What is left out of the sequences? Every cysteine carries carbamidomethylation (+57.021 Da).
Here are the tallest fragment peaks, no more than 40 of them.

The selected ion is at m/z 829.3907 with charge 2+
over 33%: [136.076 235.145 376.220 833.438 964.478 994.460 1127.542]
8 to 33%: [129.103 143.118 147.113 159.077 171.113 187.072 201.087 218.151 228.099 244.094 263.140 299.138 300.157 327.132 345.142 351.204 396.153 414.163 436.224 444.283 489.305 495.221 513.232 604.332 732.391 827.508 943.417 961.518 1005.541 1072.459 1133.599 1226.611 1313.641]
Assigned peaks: 129.103: y1-H2O, 136.076: immonium Y, 143.118: int(IG-CO), 147.113: y1, 159.077: a2, 171.113: int(IG), 187.072: b2, 218.151: y2, 235.145: int(VY-CO), 244.094: b3, 263.140: int(VY), 327.132: b4-H2O, 345.142: b4, 376.220: y4, 414.163: b5-H2O, 489.305: y5, 513.232: b6-H2O, 604.332: y6, 732.391: y7, 833.438: y8, 964.478: y9, 1127.542: y10, 1226.611: y11, 1313.641: y12
Putative IDs:
#1 ADGTSVYMTQDIGTAK (0.99)
Elemental formula: C69H112N18O27S
Mass error: +0.2 ppm
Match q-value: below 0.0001
Neutral mass: 1656.767 Da
Order not fixed by the main ion series: A1-D2, G13-T14

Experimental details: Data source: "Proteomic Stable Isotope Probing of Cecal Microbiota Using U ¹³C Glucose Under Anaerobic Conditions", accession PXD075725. Experimental condition: organism: mouse cecal microbiota; treatment: 100% U-13C glucose labelling; medium: deoxygenated M9 medium with 0.3 g/L sodium thioglycolate; setting: anaerobic incubation. Proteins were proteolysed with trypsin. Acquired on Orbitrap Fusion Lumos with HCD.